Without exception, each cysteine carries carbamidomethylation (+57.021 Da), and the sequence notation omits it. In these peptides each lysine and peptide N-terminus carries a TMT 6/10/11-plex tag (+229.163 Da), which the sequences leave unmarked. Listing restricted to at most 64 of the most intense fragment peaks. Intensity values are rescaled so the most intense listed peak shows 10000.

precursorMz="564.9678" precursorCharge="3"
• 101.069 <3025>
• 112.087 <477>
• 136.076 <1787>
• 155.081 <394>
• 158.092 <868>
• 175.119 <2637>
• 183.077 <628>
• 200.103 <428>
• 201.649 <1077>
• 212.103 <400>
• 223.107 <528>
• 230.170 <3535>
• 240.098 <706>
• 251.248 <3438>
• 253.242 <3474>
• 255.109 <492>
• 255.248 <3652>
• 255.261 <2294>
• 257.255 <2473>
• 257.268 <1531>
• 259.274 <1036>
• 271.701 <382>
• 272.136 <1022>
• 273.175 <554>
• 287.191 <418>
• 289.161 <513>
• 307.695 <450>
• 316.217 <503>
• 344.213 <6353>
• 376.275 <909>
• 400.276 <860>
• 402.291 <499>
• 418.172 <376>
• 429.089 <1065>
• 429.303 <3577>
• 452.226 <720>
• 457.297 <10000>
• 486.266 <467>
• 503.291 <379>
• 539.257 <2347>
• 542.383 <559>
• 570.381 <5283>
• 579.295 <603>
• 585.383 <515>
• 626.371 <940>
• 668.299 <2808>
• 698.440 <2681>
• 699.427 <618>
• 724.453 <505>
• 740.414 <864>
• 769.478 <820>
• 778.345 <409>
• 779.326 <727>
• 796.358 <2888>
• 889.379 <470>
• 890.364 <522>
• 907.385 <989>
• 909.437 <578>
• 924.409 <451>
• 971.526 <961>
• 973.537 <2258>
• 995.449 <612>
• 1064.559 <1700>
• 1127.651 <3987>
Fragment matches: 457.297 b2 | 344.213 b1 | 570.381 b3 | 429.303 a2 | 230.170 tag ion | 796.358 y6 | 668.299 y5 | 698.440 b4 | 175.119 y1 | 539.257 y4 | 136.076 Y immonium | 272.136 y2-NH3 | 907.385 y7-NH3 | 158.092 y1-NH3 | 769.478 b5 | 779.326 y6-NH3 | 452.226 y3 | 995.449 y8 | 542.383 a3 | 289.161 y2 | 316.217 a1 | 112.087 R-NH3 immonium | 924.409 y7 | 200.103 internal QA | 778.345 y6-H2O
Sequences that fit:
- NIIQAQQESYNR - near certain
Calculated mass: 1691.8794 Da
Matched intensity: 54%
Species: Cyprinodon variegatus
Observed mass: 1691.882 Da

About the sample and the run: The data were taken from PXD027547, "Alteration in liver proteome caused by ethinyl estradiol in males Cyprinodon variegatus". organism=Cyprinodon variegatus. The sample: run type: fraction series; material: liver; sex: male; TMT mix: 5 ethinyl estradiol 100 ng/L pools and 5 solvent control (DMSO) pools; time: 7 days exposure. Digestion of the proteins employed trypsin. The instrument was LTQ Orbitrap Elite.